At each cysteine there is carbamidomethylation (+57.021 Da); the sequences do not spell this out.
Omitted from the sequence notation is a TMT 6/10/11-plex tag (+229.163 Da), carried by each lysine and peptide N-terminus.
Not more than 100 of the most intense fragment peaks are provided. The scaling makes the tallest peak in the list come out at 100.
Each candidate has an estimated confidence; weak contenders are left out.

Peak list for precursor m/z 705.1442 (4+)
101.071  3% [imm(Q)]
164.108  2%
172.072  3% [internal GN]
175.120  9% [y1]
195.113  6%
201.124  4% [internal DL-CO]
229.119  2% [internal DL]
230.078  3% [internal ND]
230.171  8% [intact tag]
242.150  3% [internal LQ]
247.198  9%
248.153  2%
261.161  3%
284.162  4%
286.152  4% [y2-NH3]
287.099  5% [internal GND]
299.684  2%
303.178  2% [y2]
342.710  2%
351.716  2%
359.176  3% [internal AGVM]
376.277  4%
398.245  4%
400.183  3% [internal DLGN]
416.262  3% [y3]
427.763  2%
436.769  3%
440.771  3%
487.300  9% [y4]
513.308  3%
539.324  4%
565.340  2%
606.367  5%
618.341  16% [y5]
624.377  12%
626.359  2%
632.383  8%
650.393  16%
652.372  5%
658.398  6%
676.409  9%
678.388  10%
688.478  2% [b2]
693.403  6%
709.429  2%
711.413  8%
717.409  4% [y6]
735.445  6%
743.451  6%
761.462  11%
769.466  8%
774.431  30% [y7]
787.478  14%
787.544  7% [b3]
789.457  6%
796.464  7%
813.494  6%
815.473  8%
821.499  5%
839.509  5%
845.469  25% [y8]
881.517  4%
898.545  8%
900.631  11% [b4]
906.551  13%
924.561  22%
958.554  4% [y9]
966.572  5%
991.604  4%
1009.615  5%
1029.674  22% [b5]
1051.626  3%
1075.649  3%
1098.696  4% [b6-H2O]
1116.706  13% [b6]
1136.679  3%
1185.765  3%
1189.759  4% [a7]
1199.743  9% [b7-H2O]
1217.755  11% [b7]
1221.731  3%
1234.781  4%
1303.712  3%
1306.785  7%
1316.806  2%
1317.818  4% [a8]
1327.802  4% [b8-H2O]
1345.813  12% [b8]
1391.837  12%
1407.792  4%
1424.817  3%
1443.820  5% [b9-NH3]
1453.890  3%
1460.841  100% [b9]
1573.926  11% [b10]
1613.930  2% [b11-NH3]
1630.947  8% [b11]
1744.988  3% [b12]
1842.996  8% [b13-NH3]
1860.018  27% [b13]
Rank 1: TKVIESTQDLGNDLAGVMALQR
Posterior probability: 99%
Modifications: only the fixed ones | Formula: C115[13C]8H211N31[15N]2O39S | Monoisotopic mass: 2816.5472 Da | Mass error: +0.2 ppm | Intensity explained: 54% | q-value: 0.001 | Source protein: Spectrin beta chain, non-erythrocytic 1 (SPTBN1, Q01082) | Location: 975-996 | Organism: Homo sapiens

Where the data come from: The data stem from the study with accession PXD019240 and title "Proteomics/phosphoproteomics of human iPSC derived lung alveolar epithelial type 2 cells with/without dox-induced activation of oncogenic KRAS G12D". The sample under study is from Homo sapiens. Sample details: strain: iPSC line with NKX2-1 GFP and SFTPC tdTomato reporters; material: iPSC-derived alveolar epithelial type 2 cells; genotype: doxycycline-inducible KRAS G12D in AAVS1; extract: whole proteome; tmt mix: doxycycline vs vehicle. Digestion of the proteins employed trypsin. Acquired on Q Exactive HF-X. These are deconvoluted peaks, so an ion of higher charge, the precursor included, can appear at its 1+ m/z.